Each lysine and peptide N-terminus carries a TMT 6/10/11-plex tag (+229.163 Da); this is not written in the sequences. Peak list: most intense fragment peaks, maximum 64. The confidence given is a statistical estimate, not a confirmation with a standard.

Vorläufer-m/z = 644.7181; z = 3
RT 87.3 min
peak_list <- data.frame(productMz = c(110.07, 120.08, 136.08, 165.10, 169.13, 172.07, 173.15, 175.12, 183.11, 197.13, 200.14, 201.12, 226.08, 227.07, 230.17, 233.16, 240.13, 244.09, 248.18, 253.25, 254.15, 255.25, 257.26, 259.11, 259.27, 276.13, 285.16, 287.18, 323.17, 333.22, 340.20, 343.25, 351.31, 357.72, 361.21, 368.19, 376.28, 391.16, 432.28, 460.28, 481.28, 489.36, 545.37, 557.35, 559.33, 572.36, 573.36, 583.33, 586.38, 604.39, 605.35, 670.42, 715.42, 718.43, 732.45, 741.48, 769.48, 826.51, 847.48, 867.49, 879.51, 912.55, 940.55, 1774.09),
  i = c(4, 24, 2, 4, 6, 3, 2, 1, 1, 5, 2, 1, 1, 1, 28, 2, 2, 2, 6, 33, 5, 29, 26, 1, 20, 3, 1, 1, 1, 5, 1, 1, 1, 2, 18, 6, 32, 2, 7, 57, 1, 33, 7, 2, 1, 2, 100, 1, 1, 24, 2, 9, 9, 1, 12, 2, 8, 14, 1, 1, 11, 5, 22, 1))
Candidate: MVIPVGNIFQDLK - almost certain
Elemental formula: C84[13C]8H152N18[15N]2O22S; Precursor mass error: +0.3 ppm; Intensity explained: 74%; Bonds covered: 12 of 12; Protein: Protein-L-isoaspartate O-methyltransferase (KIW84_053486, A0A9D4WQK1); Species: Pisum sativum; Precursor neutral mass: 1931.132 Da
Peak identities: b3 (573.36); b2 (460.28); y2 (489.36); y1 (376.28); tag ion (230.17); imm(F) (120.08); y3 (604.39); b7 (940.55); b1 (361.21); b6 (826.51); y4 (732.45); y5 (879.51); b4 (670.42); y4-NH3 (715.42); b5 (769.48); a2 (432.28); a3 (545.37); internal PV-CO (169.13); internal PVGN (368.19); internal PV (197.13); a7 (912.55); internal PVG (254.15); a1 (333.22); internal GN (172.07); internal FQ (276.13); internal QD (244.09); y4-H2O++ (357.72); internal FQD (391.16); internal PVGNI (481.28); y3-H2O (586.38); internal GNI (285.16)

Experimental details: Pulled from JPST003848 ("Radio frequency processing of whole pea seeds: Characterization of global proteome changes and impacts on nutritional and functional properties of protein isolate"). The biological source of the sample is Lathyrus oleraceus subsp. oleraceus. Proteins were subjected to digestion with trypsin. The peptides were measured on Q Exactive.